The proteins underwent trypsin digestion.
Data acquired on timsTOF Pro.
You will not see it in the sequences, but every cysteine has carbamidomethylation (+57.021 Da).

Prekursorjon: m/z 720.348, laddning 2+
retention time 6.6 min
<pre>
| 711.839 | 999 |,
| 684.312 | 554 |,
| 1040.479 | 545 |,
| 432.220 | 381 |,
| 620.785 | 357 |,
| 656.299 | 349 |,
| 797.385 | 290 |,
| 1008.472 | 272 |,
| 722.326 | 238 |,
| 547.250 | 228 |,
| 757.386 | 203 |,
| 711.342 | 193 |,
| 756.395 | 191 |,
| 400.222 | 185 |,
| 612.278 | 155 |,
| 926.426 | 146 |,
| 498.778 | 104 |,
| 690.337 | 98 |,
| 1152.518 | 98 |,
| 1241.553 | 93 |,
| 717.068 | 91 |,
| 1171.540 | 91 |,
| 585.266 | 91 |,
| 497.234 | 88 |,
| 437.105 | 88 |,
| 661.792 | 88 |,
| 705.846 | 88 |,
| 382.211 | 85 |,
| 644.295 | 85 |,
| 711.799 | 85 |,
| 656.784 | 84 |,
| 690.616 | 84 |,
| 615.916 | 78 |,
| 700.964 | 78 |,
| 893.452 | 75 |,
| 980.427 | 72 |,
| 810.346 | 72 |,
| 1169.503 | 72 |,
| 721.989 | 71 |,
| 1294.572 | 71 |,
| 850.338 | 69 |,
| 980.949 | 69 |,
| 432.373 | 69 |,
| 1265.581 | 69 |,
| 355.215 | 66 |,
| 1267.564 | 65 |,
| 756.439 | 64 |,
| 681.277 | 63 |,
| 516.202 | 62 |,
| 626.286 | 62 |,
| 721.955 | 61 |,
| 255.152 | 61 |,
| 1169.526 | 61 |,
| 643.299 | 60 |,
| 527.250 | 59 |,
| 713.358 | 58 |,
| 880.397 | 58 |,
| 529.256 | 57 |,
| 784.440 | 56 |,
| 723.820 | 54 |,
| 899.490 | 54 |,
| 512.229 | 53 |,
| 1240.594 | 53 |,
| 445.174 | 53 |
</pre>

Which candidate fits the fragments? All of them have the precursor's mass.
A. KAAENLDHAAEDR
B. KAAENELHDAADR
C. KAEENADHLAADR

Option: B; peptide: KAAENELHDAADR. Ion types: b and y; matched: 8 for A, 16 for B and 7 for C.

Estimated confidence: secure, 99%
Assignments: prec-NH3^2+ 711.84, y6 684.31, y9 1040.48, y4 432.22, y11^2+ 620.79, y12^2+ 656.30, y7 797.39, b9 1008.47, y5 547.25, prec-H2O^2+ 711.34, b7 756.40, b4 400.22, y11-NH3^2+ 612.28, y8 926.43, y10^2+ 585.27, b5-NH3 497.23, b4-H2O 382.21, b8 893.45, y12-NH3 1294.57, b12 1265.58, b6-NH3 626.29, y10 1169.53, b6 643.30, y9-NH3^2+ 512.23